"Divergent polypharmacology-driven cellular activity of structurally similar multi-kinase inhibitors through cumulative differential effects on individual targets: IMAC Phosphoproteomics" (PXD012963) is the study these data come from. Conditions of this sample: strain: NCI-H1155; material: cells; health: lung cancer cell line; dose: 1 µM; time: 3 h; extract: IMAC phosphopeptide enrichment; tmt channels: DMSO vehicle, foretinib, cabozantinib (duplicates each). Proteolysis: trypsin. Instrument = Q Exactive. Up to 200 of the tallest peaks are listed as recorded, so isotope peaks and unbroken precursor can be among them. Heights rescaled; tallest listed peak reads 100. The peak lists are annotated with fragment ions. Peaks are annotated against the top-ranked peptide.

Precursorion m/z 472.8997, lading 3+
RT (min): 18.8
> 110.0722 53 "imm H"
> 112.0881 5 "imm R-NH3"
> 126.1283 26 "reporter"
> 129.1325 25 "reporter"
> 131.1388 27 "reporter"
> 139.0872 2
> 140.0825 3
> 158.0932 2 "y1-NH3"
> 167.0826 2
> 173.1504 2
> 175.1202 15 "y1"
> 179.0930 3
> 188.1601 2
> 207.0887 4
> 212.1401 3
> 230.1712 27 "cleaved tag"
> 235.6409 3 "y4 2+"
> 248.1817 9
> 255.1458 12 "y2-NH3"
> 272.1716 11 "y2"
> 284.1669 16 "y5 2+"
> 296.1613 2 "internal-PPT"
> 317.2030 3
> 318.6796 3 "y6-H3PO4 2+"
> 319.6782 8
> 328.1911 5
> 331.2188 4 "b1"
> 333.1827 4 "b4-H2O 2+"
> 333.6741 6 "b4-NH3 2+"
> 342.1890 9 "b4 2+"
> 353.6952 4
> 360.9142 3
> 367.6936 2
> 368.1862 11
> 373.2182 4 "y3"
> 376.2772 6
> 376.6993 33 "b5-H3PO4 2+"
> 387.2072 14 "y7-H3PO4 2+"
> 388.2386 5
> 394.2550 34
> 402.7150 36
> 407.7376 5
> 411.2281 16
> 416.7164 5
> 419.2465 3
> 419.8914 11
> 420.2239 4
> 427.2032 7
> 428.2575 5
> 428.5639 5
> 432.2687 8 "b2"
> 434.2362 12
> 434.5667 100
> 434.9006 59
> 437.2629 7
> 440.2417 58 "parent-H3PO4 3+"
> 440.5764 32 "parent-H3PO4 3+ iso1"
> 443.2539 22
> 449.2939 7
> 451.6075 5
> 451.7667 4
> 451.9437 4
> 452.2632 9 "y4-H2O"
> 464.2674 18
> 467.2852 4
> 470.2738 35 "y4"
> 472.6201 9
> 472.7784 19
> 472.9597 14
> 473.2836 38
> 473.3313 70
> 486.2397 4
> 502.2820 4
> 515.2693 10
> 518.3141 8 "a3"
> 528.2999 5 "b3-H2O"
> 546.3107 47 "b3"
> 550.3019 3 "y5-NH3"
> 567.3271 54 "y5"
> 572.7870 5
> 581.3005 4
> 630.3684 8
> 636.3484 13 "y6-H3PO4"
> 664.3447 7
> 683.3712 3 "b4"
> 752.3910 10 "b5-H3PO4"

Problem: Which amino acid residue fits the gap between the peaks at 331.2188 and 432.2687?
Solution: It works out to 101.0499, which fits threonine (T) (residue mass 101.0477).

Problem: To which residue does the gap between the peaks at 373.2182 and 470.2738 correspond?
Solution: Gap of 97.0556 observed, consistent with residue mass 97.0528 for proline (P).

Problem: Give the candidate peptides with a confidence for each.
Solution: [+229.1629]-TTNHS[+79.9663]PPTPR
Match confidence: very high, 99%
Also possible: none close

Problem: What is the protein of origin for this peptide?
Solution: Regulating synaptic membrane exocytosis protein 2 (RIMS2, Q9UQ26), residues 459 to 468.

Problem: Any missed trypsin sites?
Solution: None.

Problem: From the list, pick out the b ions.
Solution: b1, b2, b3 and b4.

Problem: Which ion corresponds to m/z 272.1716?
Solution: The m/z 272.1716 peak is y2, meaning the last 2 residues (PR), charge 1+.